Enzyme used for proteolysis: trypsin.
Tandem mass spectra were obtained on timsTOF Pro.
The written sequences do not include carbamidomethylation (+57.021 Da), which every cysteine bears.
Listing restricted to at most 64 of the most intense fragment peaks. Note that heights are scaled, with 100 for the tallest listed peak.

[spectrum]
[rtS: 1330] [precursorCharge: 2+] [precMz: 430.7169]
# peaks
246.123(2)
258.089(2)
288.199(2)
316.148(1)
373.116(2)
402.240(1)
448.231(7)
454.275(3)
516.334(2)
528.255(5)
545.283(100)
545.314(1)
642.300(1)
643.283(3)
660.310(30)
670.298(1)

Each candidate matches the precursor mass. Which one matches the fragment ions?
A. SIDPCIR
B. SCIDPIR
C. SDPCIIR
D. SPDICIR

The answer is A, SIDPCIR.

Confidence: 99%
Identified fragments:
258.089  internal-PC
288.199  y2
316.148  b3
373.116  internal-DPC
448.231  y3
528.255  y4-NH3
545.283  y4
642.300  y5-H2O
643.283  y5-NH3
660.310  y5